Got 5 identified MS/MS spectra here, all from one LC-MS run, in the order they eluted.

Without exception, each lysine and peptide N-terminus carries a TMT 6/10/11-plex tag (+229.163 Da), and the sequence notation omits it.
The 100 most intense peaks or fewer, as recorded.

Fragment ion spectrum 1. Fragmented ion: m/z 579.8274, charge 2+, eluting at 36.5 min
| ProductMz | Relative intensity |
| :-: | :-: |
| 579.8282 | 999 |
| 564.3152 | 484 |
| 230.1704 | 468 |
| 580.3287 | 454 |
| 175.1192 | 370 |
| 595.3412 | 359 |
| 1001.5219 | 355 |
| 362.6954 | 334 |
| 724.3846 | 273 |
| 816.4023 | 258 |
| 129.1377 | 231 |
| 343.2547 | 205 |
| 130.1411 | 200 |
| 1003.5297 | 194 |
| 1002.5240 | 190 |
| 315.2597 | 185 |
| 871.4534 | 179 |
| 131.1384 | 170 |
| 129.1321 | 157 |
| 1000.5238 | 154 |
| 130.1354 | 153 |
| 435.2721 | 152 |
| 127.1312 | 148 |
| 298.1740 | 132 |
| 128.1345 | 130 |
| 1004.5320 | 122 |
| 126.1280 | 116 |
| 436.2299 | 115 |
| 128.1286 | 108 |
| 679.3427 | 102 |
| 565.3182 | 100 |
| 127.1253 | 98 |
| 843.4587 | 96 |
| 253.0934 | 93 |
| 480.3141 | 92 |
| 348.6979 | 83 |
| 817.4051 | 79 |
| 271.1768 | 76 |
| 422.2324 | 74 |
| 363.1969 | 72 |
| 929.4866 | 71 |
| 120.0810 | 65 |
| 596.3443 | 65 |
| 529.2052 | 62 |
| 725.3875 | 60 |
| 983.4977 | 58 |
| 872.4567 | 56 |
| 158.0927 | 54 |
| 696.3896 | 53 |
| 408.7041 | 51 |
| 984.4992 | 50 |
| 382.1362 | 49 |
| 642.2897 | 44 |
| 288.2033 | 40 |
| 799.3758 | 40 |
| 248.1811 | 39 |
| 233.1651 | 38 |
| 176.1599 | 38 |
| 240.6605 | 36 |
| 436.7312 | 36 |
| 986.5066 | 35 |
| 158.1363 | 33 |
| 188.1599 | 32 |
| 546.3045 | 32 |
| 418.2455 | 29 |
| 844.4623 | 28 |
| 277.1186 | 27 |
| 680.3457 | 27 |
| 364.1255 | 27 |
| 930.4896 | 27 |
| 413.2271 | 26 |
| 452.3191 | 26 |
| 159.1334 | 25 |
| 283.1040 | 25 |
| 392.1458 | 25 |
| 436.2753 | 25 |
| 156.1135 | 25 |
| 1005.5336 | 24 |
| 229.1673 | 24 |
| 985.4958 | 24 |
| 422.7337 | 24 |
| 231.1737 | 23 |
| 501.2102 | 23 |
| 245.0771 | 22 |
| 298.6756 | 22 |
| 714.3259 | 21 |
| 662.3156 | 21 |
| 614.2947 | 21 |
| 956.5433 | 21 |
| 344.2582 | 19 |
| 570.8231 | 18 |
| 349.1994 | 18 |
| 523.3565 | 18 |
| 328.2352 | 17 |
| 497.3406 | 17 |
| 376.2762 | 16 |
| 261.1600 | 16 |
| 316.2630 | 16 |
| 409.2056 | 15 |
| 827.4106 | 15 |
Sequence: IHDEFIR
Probability: 0.99
Molecular formula: C50[13C]4H84N13[15N]O14 | Monoisotopic mass: 1157.6396 Da
Ions assigned: 175.1192 (y1) | 288.2033 (y2) | 435.2721 (y3) | 564.3152 (y4) | 679.3427 (y5) | 816.4023 (y6) | 408.7041 (y6^2) | 343.2547 (b1) | 480.3141 (b2) | 595.3412 (b3) | 724.3846 (b4) | 362.6954 (b4^2) | 871.4534 (b5) | 436.2299 (b5^2) | 158.0927 (y1-17) | 271.1768 (y2-17) | 418.2455 (y3-17) | 546.3045 (y4-18) | 662.3156 (y5-17) | 799.3758 (y6-17) | 315.2597 (a1) | 452.3191 (a2) | 696.3896 (a4) | 843.4587 (a5) | 570.8231 (precursor-18^2) | 579.8282 (precursor^2) | 233.1651 (int(FI-28)) | 245.0771 (int(DE)) | 253.0934 (int(HD)) | 261.1600 (int(FI)) | 277.1186 (int(EF)) | 364.1255 (int(HDE-18)) | 382.1362 (int(HDE)) | 392.1458 (int(DEF)) | 529.2052 (int(HDEF)) | 120.0810 (F immonium) | 230.1704 (cleaved tag) | 126.1280 (reporter) | 127.1253 (reporter) | 127.1312 (reporter) | 128.1286 (reporter) | 128.1345 (reporter) | 129.1321 (reporter) | 129.1377 (reporter) | 130.1354 (reporter) | 130.1411 (reporter) | 131.1384 (reporter) | 231.1737 (cleaved tag isotope) | 316.2630 (a1 isotope) | 344.2582 (b1 isotope) | 363.1969 (b4^2 isotope) | 409.2056 (y6^2 isotope) | 436.2753 (y3 isotope) | 436.7312 (b5^2 isotope) | 565.3182 (y4 isotope) | 580.3287 (precursor^2 isotope) | 596.3443 (b3 isotope) | 680.3457 (y5 isotope) | 725.3875 (b4 isotope) | 817.4051 (y6 isotope) | 844.4623 (a5 isotope) | 872.4567 (b5 isotope)

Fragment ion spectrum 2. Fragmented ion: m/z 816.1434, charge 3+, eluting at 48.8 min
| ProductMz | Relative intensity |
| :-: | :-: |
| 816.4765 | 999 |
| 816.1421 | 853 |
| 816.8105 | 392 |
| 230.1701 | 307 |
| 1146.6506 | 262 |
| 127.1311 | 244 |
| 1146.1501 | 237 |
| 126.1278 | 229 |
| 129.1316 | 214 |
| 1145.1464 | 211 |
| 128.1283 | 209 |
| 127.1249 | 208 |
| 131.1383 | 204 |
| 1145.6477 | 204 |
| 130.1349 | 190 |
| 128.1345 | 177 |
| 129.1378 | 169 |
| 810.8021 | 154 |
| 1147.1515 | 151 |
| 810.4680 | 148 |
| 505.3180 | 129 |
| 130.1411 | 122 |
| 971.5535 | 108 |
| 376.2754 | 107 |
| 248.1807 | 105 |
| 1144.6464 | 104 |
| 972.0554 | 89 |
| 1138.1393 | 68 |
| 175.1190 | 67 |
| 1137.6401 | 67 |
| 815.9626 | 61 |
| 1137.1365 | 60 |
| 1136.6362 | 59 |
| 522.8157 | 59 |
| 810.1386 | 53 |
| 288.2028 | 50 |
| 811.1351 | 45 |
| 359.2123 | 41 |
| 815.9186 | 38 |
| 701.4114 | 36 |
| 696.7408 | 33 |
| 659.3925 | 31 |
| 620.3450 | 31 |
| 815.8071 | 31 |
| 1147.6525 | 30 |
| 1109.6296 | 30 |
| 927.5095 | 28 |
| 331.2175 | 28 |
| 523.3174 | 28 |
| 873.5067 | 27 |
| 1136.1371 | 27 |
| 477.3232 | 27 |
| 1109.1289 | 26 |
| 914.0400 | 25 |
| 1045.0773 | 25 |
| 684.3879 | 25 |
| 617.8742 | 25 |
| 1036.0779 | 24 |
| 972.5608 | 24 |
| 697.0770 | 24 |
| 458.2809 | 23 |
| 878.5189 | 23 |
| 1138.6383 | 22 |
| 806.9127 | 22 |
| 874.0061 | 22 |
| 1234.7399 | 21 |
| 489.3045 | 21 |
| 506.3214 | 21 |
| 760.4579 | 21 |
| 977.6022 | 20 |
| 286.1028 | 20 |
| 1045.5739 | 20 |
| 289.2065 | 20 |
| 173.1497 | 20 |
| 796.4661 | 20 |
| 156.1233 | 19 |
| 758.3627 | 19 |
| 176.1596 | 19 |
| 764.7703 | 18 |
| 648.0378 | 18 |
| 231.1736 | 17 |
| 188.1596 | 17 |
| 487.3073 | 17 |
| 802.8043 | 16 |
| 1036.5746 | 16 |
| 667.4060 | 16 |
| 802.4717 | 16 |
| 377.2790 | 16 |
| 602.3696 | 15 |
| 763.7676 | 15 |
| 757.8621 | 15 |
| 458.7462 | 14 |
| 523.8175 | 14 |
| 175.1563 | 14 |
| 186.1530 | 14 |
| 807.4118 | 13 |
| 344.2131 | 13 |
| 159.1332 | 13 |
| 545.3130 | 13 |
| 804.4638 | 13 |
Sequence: EVSRPESVVGSIKDEK
Probability: 0.99
Molecular formula: C98[13C]12H187N24[15N]3O34 | Monoisotopic mass: 2445.4047 Da | Protein's organism: Drosophila melanogaster
Ions assigned: 376.2754 (y1) | 505.3180 (y2) | 620.3450 (y3) | 977.6022 (y4) | 489.3045 (y4^2) | 1234.7399 (y7) | 617.8742 (y7^2) | 667.4060 (y8^2) | 760.4579 (y10^2) | 873.5067 (y12^2) | 696.7408 (y15^3) | 359.2123 (b1) | 458.2809 (b2) | 545.3130 (b3) | 701.4114 (b4) | 927.5095 (b6) | 914.0400 (b13^2) | 971.5535 (b14^2) | 1036.0779 (b15^2) | 487.3073 (y2-18) | 684.3879 (b4-17) | 331.2175 (a1) | 810.1386 (precursor-18^3) | 810.4680 (precursor-17^3) | 816.1421 (precursor^3) | 230.1701 (cleaved tag) | 126.1278 (reporter) | 127.1249 (reporter) | 127.1311 (reporter) | 128.1283 (reporter) | 128.1345 (reporter) | 129.1316 (reporter) | 129.1378 (reporter) | 130.1349 (reporter) | 130.1411 (reporter) | 131.1383 (reporter) | 231.1736 (cleaved tag isotope) | 377.2790 (y1 isotope) | 506.3214 (y2 isotope) | 697.0770 (y15^3 isotope) | 810.8021 (precursor-17^3 isotope) | 811.1351 (precursor-17^3 2nd isotope) | 816.4765 (precursor^3 isotope) | 816.8105 (precursor^3 2nd isotope) | 874.0061 (y12^2 isotope) | 972.0554 (b14^2 isotope) | 972.5608 (b14^2 2nd isotope) | 1036.5746 (b15^2 isotope)

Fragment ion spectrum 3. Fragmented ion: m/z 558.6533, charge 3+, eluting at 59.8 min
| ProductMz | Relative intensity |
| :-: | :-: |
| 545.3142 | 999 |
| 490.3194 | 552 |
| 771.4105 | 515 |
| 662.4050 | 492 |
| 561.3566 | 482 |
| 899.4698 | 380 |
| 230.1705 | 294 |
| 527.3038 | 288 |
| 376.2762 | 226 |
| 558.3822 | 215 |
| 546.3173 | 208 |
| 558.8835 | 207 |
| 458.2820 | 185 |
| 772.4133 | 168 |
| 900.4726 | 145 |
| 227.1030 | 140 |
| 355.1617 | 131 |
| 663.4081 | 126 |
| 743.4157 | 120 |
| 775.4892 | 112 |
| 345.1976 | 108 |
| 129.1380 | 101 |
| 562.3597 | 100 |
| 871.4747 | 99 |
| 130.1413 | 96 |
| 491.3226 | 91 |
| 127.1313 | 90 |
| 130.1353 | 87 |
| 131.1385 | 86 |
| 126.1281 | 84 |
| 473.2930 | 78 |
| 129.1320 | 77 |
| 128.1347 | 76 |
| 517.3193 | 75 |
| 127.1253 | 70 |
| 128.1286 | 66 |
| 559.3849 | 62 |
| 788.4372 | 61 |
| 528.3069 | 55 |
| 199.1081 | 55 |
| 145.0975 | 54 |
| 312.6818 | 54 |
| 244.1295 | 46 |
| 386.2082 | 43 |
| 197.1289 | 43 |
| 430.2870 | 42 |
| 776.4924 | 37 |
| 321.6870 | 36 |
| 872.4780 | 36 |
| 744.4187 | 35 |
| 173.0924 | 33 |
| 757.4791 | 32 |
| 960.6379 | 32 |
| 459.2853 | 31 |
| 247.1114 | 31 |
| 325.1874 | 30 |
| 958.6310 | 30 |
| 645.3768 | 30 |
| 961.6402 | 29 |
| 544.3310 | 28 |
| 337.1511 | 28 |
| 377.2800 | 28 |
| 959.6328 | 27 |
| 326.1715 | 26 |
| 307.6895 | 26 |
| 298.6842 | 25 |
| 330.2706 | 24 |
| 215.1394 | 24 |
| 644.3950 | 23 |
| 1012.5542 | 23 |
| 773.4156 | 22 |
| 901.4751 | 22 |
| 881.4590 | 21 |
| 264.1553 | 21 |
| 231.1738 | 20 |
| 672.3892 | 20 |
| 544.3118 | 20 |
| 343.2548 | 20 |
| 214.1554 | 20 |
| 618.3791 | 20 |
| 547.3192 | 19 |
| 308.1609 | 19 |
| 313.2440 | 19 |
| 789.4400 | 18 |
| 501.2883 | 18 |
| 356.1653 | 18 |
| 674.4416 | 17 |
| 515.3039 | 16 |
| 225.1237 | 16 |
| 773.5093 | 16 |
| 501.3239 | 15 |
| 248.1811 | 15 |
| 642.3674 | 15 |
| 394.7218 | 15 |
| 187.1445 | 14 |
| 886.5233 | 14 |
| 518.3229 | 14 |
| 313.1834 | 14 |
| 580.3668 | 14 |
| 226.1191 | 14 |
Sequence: DLSPEQLTANK
Probability: 0.99
Molecular formula: C67[13C]8H126N16[15N]2O24 | Monoisotopic mass: 1672.9401 Da | Protein's organism: Drosophila melanogaster
Ions assigned: 376.2762 (y1) | 490.3194 (y2) | 561.3566 (y3) | 662.4050 (y4) | 775.4892 (y5) | 345.1976 (b1) | 458.2820 (b2) | 545.3142 (b3) | 642.3674 (b4) | 771.4105 (b5) | 899.4698 (b6) | 1012.5542 (b7) | 473.2930 (y2-17) | 544.3310 (y3-17) | 644.3950 (y4-18) | 645.3768 (y4-17) | 757.4791 (y5-18) | 886.5233 (y6-17) | 527.3038 (b3-18) | 881.4590 (b6-18) | 430.2870 (a2) | 517.3193 (a3) | 743.4157 (a5) | 871.4747 (a6) | 145.0975 (int(TA-28)) | 173.0924 (int(TA)) | 187.1445 (int(LT-28)) | 197.1289 (int(LT-18)) | 199.1081 (int(PE-28)) | 215.1394 (int(LT)) | 227.1030 (int(PE)) | 337.1511 (int(PEQ-18)) | 355.1617 (int(PEQ)) | 230.1705 (cleaved tag) | 126.1281 (reporter) | 127.1253 (reporter) | 127.1313 (reporter) | 128.1286 (reporter) | 128.1347 (reporter) | 129.1320 (reporter) | 129.1380 (reporter) | 130.1353 (reporter) | 130.1413 (reporter) | 131.1385 (reporter) | 231.1738 (cleaved tag isotope) | 356.1653 (int(PEQ) isotope) | 377.2800 (y1 isotope) | 459.2853 (b2 isotope) | 491.3226 (y2 isotope) | 518.3229 (a3 isotope) | 528.3069 (b3-18 isotope) | 546.3173 (b3 isotope) | 547.3192 (b3 2nd isotope) | 562.3597 (y3 isotope) | 663.4081 (y4 isotope) | 744.4187 (a5 isotope) | 772.4133 (b5 isotope) | 773.4156 (b5 2nd isotope) | 776.4924 (y5 isotope) | 872.4780 (a6 isotope) | 900.4726 (b6 isotope) | 901.4751 (b6 2nd isotope)

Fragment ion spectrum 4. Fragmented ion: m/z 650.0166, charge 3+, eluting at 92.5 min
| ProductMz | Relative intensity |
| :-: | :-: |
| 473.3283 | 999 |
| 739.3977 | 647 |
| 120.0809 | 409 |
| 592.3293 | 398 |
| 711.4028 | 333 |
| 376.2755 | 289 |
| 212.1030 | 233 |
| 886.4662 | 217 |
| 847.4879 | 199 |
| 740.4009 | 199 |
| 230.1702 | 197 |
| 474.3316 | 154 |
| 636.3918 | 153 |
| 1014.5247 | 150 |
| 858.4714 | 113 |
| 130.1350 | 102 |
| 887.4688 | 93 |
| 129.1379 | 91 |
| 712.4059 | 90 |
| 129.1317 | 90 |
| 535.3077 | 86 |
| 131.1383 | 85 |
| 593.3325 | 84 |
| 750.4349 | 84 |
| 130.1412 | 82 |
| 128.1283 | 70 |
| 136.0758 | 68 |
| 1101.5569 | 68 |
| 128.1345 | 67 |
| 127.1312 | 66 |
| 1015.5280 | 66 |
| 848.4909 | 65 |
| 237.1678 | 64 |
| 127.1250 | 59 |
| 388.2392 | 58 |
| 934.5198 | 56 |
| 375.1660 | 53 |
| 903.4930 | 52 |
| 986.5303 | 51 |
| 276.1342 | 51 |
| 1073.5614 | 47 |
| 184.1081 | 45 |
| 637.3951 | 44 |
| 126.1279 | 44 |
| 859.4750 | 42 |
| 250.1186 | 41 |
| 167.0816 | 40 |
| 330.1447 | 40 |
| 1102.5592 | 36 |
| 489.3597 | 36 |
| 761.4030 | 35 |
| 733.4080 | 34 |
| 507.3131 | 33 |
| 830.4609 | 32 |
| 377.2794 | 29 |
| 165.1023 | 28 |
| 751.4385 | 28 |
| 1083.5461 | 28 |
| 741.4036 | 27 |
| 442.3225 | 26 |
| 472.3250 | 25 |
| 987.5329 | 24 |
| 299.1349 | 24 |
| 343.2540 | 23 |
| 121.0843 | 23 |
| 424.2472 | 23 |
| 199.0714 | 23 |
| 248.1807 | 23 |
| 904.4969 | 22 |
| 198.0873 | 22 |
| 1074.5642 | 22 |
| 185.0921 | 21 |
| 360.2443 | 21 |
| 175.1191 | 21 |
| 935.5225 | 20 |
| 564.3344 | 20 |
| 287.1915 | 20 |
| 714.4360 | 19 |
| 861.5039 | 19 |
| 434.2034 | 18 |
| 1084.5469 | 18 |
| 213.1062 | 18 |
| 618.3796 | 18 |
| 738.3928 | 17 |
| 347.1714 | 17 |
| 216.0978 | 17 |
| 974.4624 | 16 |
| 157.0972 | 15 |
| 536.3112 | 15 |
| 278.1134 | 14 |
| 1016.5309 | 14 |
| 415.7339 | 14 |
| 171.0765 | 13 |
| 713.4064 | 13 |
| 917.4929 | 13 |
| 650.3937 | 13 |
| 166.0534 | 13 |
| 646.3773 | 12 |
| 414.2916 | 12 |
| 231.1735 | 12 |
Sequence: GTFGFFQSPNYPK
Probability: 0.99
Molecular formula: C88[13C]8H136N18[15N]2O23 | Monoisotopic mass: 1947.0296 Da | Protein's organism: Drosophila melanogaster
Ions assigned: 376.2755 (y1) | 473.3283 (y2) | 237.1678 (y2^2) | 636.3918 (y3) | 750.4349 (y4) | 847.4879 (y5) | 424.2472 (y5^2) | 934.5198 (y6) | 287.1915 (b1) | 388.2392 (b2) | 535.3077 (b3) | 592.3293 (b4) | 739.3977 (b5) | 886.4662 (b6) | 1014.5247 (b7) | 1101.5569 (b8) | 618.3796 (y3-18) | 733.4080 (y4-17) | 830.4609 (y5-17) | 415.7339 (y5-17^2) | 917.4929 (y6-17) | 1083.5461 (b8-18) | 360.2443 (a2) | 507.3131 (a3) | 564.3344 (a4) | 711.4028 (a5) | 858.4714 (a6) | 986.5303 (a7) | 1073.5614 (a8) | 157.0972 (int(SP-28)) | 167.0816 (int(SP-18)) | 184.1081 (int(PN-28)) | 185.0921 (int(SP)) | 198.0873 (int(QS-18)) | 212.1030 (int(PN)) | 216.0978 (int(QS)) | 250.1186 (int(NY-28)) | 276.1342 (int(FQ)) | 278.1134 (int(NY)) | 299.1349 (int(SPN)) | 375.1660 (int(PNY)) | 120.0809 (F immonium) | 136.0758 (Y immonium) | 230.1702 (cleaved tag) | 126.1279 (reporter) | 127.1250 (reporter) | 127.1312 (reporter) | 128.1283 (reporter) | 128.1345 (reporter) | 129.1317 (reporter) | 129.1379 (reporter) | 130.1350 (reporter) | 130.1412 (reporter) | 131.1383 (reporter) | 121.0843 (F immonium isotope) | 213.1062 (int(PN) isotope) | 231.1735 (cleaved tag isotope) | 377.2794 (y1 isotope) | 474.3316 (y2 isotope) | 536.3112 (b3 isotope) | 593.3325 (b4 isotope) | 637.3951 (y3 isotope) | 712.4059 (a5 isotope) | 713.4064 (a5 2nd isotope) | 740.4009 (b5 isotope) | 741.4036 (b5 2nd isotope) | 751.4385 (y4 isotope) | 848.4909 (y5 isotope) | 859.4750 (a6 isotope) | 887.4688 (b6 isotope) | 935.5225 (y6 isotope) | 987.5329 (a7 isotope) | 1015.5280 (b7 isotope) | 1016.5309 (b7 2nd isotope) | 1074.5642 (a8 isotope) | 1084.5469 (b8-18 isotope) | 1102.5592 (b8 isotope)

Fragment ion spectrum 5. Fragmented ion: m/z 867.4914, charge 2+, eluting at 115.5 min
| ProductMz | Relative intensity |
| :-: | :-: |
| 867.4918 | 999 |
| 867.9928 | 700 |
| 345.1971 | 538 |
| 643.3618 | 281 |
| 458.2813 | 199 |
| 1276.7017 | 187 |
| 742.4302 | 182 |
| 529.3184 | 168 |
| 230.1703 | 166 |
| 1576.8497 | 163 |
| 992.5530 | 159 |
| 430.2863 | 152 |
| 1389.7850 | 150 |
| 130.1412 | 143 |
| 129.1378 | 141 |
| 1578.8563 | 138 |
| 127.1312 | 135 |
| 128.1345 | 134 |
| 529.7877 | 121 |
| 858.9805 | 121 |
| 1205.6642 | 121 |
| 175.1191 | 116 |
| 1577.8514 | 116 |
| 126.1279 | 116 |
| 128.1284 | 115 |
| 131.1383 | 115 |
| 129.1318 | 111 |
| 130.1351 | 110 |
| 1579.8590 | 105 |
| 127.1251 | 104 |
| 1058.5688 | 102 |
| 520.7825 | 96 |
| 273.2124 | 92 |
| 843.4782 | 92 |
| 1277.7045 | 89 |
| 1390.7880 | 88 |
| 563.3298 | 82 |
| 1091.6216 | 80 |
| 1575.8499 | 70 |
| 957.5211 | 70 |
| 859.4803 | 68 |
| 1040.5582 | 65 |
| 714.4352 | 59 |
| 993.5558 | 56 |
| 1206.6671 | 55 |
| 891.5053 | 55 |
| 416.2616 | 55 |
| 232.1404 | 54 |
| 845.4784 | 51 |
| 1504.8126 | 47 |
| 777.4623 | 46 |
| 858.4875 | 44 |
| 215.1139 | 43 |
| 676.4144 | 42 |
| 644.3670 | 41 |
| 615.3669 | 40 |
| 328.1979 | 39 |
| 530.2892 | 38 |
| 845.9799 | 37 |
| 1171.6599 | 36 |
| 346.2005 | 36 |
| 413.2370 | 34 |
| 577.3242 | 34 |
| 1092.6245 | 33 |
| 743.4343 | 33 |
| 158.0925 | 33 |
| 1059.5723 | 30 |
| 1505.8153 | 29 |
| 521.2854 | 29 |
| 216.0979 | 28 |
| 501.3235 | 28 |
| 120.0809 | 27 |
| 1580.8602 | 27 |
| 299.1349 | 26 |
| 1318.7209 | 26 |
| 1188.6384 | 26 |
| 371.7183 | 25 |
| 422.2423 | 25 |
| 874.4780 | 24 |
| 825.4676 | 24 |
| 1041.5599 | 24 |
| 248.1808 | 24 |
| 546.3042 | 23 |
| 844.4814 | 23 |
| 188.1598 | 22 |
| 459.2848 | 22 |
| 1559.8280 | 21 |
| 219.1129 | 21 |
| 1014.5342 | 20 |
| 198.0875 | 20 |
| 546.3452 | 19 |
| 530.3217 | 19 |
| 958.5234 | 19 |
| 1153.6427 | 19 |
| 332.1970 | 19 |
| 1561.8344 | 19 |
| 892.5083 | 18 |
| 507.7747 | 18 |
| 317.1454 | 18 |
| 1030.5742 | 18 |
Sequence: DIANVTNTIFALGR
Probability: 0.99
Molecular formula: C74[13C]4H129N20[15N]O23 | Monoisotopic mass: 1732.9675 Da | Protein's organism: Drosophila melanogaster
Ions assigned: 175.1191 (y1) | 232.1404 (y2) | 416.2616 (y4) | 563.3298 (y5) | 676.4144 (y6) | 777.4623 (y7) | 891.5053 (y8) | 992.5530 (y9) | 1091.6216 (y10) | 1205.6642 (y11) | 1276.7017 (y12) | 345.1971 (b1) | 458.2813 (b2) | 529.3184 (b3) | 643.3618 (b4) | 742.4302 (b5) | 843.4782 (b6) | 957.5211 (b7) | 1058.5688 (b8) | 1171.6599 (b9) | 1318.7209 (b10) | 158.0925 (y1-17) | 215.1139 (y2-17) | 328.1979 (y3-17) | 874.4780 (y8-17) | 1188.6384 (y11-17) | 825.4676 (b6-18) | 1040.5582 (b8-18) | 1153.6427 (b9-18) | 430.2863 (a2) | 501.3235 (a3) | 615.3669 (a4) | 714.4352 (a5) | 1030.5742 (a8) | 858.4875 (precursor-18^2) | 858.9805 (precursor-17^2) | 867.4918 (precursor^2) | 198.0875 (int(TN-18)) | 216.0979 (int(TN)) | 219.1129 (int(FA)) | 299.1349 (int(TNT-18)) | 317.1454 (int(TNT)) | 332.1970 (int(IFA)) | 120.0809 (F immonium) | 230.1703 (cleaved tag) | 126.1279 (reporter) | 127.1251 (reporter) | 127.1312 (reporter) | 128.1284 (reporter) | 128.1345 (reporter) | 129.1318 (reporter) | 129.1378 (reporter) | 130.1351 (reporter) | 130.1412 (reporter) | 131.1383 (reporter) | 346.2005 (b1 isotope) | 459.2848 (b2 isotope) | 530.3217 (b3 isotope) | 644.3670 (b4 isotope) | 743.4343 (b5 isotope) | 844.4814 (b6 isotope) | 859.4803 (precursor-17^2 isotope) | 867.9928 (precursor^2 isotope) | 892.5083 (y8 isotope) | 958.5234 (b7 isotope) | 993.5558 (y9 isotope) | 1041.5599 (b8-18 isotope) | 1059.5723 (b8 isotope) | 1092.6245 (y10 isotope) | 1206.6671 (y11 isotope) | 1277.7045 (y12 isotope)

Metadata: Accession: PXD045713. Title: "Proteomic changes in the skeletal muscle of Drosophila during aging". This one is from Drosophila melanogaster. The sample: run type: fraction series; strain: w1118; material: thorax (skeletal muscle), male; mixed conditions: age 1 week and 8 weeks; fraction: 14. Proteolysis was carried out with trypsin. Mass spectrometer: Orbitrap Fusion. Fragmentation method: HCD.